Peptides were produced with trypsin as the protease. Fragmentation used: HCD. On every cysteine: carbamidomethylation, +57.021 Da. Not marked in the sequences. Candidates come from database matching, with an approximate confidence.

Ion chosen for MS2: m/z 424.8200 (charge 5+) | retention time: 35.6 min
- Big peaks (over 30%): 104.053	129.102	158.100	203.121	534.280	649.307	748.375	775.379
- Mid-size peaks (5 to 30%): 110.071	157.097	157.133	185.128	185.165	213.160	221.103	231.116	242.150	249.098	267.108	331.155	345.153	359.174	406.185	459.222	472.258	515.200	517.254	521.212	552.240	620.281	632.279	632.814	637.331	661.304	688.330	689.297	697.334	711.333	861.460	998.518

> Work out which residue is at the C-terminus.
The residue is lysine (K).

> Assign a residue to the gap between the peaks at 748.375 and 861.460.
A gap of 113.085 fits leucine or isoleucine (L/I), residue mass 113.084.

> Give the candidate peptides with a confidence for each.
MVLAGVGVEHEHLVDCARK - almost certain

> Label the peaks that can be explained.
534.280 [y4], 649.307 [y5], 748.375 [y6], 861.460 [y7], 998.518 [y8], 632.814 [y10++], 697.334 [y11++], 775.379 [y13++], 517.254 [y13+++], 231.116 [b2], 472.258 [b5], 129.102 [y1-H2O], 632.279 [y5-NH3], 688.330 [y11-H2O++], 203.121 [a2], 157.097 [int GV], 157.133 [int LA-CO], 185.128 [int LA], 185.165 [int VL-CO], 213.160 [int VL], 242.150 [int LAG], 249.098 [int EH-H2O], 267.108 [int EH], 104.053 [imm M], 110.071 [imm H]

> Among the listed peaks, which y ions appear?
y4, y5, y6, y7, y8, y10, y11 and y13.

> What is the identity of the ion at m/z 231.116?
m/z 231.116 = b2; the first 2 residues (MV), charge 1+.